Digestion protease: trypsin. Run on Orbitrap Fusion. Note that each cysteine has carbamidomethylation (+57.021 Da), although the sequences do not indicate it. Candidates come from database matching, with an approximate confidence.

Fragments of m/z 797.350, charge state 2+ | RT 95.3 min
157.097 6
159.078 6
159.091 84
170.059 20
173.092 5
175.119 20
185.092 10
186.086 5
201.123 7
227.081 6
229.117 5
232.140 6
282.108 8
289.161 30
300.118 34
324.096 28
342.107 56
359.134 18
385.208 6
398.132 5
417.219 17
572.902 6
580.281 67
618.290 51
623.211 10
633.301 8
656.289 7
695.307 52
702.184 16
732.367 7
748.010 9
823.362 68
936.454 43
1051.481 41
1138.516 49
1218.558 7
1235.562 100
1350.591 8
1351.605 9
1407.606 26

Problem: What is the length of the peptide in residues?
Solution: A total of 14 residues.

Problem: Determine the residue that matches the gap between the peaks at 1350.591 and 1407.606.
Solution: That is a gap of 57.015, so it matches glycine (G) (residue mass 57.021).

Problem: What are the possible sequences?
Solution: WGDPSDLQDYQGGR
Confidence: high

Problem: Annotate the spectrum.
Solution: 1235.56 y11 | 159.09 immonium W | 823.36 y7 | 580.28 y5 | 695.31 y6 | 618.29 y11²⁺ | 1138.52 y10 | 936.45 y8 | 1051.48 y9 | 300.12 int(DPS) | 289.16 y3 | 1407.61 y13 | 175.12 y1 | 359.13 b3 | 417.22 y4 | 185.09 int(PS) | 1351.61 y12 13C | 282.11 int(DPS-H2O) | 1350.59 y12 | 656.29 int(PSDLQD) | 201.12 int(DL-CO) | 157.10 int(PS-CO) | 232.14 y2 | 229.12 int(DL) | 186.09 int(QG)

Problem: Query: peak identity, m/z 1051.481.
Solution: Peak m/z 1051.481 -> y9: the last 9 residues (DLQDYQGGR), charge 1+.

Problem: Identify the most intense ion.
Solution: m/z 1235.562 is due to y11, that is, the last 11 residues (PSDLQDYQGGR), charge 1+.

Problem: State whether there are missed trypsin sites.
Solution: No, none.